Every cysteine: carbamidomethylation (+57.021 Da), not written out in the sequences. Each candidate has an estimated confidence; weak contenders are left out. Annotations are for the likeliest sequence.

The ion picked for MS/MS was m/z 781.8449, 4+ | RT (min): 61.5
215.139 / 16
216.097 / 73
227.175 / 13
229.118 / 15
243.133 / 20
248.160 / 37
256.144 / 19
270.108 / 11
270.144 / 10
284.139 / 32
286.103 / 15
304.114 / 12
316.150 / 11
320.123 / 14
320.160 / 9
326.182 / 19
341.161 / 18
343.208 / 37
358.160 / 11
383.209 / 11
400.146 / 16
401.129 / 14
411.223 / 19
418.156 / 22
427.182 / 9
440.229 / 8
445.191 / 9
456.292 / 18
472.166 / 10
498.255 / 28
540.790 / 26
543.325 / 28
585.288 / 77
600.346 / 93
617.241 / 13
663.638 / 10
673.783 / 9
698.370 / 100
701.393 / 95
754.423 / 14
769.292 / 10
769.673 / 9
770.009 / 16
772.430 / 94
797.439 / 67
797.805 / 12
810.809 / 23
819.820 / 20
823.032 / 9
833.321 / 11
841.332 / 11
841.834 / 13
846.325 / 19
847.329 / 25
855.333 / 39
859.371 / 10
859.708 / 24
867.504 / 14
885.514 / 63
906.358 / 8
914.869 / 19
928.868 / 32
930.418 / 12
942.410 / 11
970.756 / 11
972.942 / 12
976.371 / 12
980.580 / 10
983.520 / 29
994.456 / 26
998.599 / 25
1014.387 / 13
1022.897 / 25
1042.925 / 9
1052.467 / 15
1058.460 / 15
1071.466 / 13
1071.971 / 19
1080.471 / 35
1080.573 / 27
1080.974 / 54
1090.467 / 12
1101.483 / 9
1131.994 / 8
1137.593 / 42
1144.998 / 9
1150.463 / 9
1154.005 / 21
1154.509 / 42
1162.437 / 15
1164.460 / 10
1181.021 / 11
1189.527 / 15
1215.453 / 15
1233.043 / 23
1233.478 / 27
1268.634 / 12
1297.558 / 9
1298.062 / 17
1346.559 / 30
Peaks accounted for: no ion series assigned
First choice: unidentified
Measured neutral mass: 3123.350 Da

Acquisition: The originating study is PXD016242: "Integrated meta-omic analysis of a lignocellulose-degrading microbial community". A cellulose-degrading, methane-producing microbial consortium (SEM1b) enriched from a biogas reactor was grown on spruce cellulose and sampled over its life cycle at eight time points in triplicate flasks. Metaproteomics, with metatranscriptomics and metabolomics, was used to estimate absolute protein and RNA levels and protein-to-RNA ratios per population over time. Sample conditions: organism: SEM1b microbial consortium (Ruminiclostridium thermocellum, Coprothermobacter proteolyticus, Methanothermobacter thermautotrophicus and others); material: cells from culture; medium: spruce cellulose medium; time: 18 h. The protease here was trypsin. MS2 spectra: HCD, acquired on Q Exactive.